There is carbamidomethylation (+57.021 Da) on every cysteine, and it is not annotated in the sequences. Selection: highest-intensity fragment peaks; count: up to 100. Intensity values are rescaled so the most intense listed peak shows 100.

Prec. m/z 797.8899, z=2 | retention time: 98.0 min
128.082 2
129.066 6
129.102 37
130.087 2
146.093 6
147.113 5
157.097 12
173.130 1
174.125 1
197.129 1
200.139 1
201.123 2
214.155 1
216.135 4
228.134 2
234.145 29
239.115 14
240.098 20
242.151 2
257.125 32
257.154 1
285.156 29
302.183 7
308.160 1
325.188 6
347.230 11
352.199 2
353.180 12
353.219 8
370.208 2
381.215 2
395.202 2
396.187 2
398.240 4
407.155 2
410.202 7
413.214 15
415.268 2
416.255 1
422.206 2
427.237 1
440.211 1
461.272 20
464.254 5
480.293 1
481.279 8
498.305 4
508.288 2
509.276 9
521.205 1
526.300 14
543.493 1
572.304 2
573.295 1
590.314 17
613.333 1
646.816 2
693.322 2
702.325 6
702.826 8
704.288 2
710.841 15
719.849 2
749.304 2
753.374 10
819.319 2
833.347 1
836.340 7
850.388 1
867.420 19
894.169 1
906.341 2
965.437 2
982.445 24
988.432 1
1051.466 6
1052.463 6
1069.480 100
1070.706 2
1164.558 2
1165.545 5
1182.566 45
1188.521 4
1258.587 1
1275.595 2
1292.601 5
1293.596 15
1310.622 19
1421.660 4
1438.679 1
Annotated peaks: y1 147.113 | y2 234.145 | y3 347.230 | y4 461.272 | y5 590.314 | y6 753.374 | y7 867.420 | y8 982.445 | y9 1069.480 | y10 1182.566 | y11 1310.622 | y12 1438.679 | y12++ 719.849 | b2 157.097 | b3 285.156 | b4 413.214 | b5 526.300 | b6 613.333 | y1-NH3 130.087 | y2-H2O 216.135 | y5-H2O 572.304 | y7-NH3 850.388 | y9-H2O 1051.466 | y9-NH3 1052.463 | y10-H2O 1164.558 | y10-NH3 1165.545 | y11-H2O 1292.601 | y11-NH3 1293.596 | y11-H2O++ 646.816 | y12-NH3 1421.660 | y12-H2O++ 710.841 | b4-H2O 395.202 | b4-NH3 396.187 | b5-H2O 508.288 | b5-NH3 509.276 | b9-NH3 988.432 | a2 129.102 | a5 498.305 | internal LS-CO 173.130 | internal VQ-CO 200.139 | internal LS 201.123 | internal QL-CO 214.155 | internal VQ 228.134 | internal QL 242.151 | internal QQ 257.125 | internal QQL 370.208 | internal NYE 407.155
Rank 1: GVQQLSDNYENLSK
Conf.: 99%
Formula: C67H107N19O26
Error: +1.1 ppm
Share of listed intensity explained: 76%
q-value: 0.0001
Measured neutral mass: 1593.765 Da
Residues whose order the peaks leave open: G1-V2

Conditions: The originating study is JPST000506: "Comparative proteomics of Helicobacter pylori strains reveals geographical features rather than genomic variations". Sample conditions: organism: Helicobacter pylori. The digestion used trypsin.